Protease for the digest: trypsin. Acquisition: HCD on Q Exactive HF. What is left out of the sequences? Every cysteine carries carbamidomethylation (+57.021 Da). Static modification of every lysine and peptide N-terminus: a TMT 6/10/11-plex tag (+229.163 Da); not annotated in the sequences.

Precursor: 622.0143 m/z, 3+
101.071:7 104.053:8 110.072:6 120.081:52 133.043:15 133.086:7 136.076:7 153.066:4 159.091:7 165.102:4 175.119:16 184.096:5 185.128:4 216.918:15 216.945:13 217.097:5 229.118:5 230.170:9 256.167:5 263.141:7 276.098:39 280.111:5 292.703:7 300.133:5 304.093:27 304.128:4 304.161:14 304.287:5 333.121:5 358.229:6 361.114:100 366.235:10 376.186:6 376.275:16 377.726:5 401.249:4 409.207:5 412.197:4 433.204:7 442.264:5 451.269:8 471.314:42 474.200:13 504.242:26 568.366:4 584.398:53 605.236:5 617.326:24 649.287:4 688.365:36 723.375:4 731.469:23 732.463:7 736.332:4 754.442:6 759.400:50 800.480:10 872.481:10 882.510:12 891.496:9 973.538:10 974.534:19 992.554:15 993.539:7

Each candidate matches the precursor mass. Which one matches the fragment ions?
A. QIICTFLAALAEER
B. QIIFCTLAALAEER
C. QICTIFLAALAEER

Pick B, QIIFCTLAALAEER. Counting the matched b and y ions gives 12 for A, 15 for B and 11 for C.

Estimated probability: 0.99
Peak labels: 101.07: imm. Q | 120.08: imm. F | 133.04: imm. C(cam) | 175.12: y1 | 185.13: int LA | 230.17: cleaved tag | 256.17: int LAA | 304.16: y2 | 358.23: b1 | 433.20: y3 | 471.31: b2 | 504.24: y4 | 584.40: b3 | 617.33: y5 | 688.37: y6 | 731.47: b4 | 759.40: y7 | 872.48: y8 | 891.50: b5 | 973.54: y9 | 974.53: b6-H2O | 992.55: b6